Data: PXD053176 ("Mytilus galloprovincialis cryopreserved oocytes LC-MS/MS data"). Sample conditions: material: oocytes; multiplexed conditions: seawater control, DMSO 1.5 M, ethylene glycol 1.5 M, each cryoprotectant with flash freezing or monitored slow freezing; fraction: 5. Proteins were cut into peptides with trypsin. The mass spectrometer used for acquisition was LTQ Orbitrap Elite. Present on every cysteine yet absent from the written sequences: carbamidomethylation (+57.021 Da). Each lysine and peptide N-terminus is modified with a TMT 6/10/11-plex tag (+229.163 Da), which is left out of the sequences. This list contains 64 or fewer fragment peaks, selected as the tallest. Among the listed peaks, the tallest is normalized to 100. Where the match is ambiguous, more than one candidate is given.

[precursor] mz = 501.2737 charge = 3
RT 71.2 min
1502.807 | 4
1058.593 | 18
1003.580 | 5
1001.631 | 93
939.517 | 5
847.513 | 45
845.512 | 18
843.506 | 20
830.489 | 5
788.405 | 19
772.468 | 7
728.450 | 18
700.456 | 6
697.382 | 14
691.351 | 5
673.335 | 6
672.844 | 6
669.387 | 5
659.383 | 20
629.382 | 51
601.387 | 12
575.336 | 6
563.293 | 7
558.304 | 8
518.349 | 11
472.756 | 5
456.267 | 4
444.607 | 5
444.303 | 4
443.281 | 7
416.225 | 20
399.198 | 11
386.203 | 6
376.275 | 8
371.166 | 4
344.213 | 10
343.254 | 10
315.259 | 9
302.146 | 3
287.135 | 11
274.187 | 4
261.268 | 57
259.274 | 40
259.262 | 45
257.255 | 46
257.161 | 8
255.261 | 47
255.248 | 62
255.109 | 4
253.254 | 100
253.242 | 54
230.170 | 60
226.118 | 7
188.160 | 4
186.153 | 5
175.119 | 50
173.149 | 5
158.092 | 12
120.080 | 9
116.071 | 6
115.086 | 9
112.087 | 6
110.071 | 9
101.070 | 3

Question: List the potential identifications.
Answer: NVDRPQFPGSR
Assignment confidence: 0.99
Not ruled out: none

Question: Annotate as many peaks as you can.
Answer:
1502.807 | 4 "?"
1058.593 | 18 "?"
1003.580 | 5 "?"
1001.631 | 93 "?"
939.517 | 5 "b6"
847.513 | 45 "?"
845.512 | 18 "?"
843.506 | 20 "?"
830.489 | 5 "?"
788.405 | 19 "y7"
772.468 | 7 "?"
728.450 | 18 "?"
700.456 | 6 "?"
697.382 | 14 "b4-NH3"
691.351 | 5 "y6"
673.335 | 6 "y6-H2O"
672.844 | 6 "?"
669.387 | 5 "?"
659.383 | 20 "?"
629.382 | 51 "?"
601.387 | 12 "?"
575.336 | 6 "?"
563.293 | 7 "y5"
558.304 | 8 "b3"
518.349 | 11 "?"
472.756 | 5 "y8(2+)"
456.267 | 4 "?"
444.607 | 5 "?"
444.303 | 4 "?"
443.281 | 7 "b2"
416.225 | 20 "y4"
399.198 | 11 "y4-NH3"
386.203 | 6 "?"
376.275 | 8 "?"
371.166 | 4 "?"
344.213 | 10 "b1"
343.254 | 10 "?"
315.259 | 9 "?"
302.146 | 3 "y3-NH3"
287.135 | 11 "?"
274.187 | 4 "?"
261.268 | 57 "?"
259.274 | 40 "?"
259.262 | 45 "?"
257.255 | 46 "?"
257.161 | 8 "?"
255.261 | 47 "?"
255.248 | 62 "?"
255.109 | 4 "?"
253.254 | 100 "?"
253.242 | 54 "?"
230.170 | 60 "cleaved tag"
226.118 | 7 "?"
188.160 | 4 "?"
186.153 | 5 "?"
175.119 | 50 "y1"
173.149 | 5 "?"
158.092 | 12 "y1-NH3"
120.080 | 9 "imm. F"
116.071 | 6 "?"
115.086 | 9 "?"
112.087 | 6 "imm. R-NH3"
110.071 | 9 "?"
101.070 | 3 "imm. Q"

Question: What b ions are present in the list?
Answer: b1, b2, b3 and b6.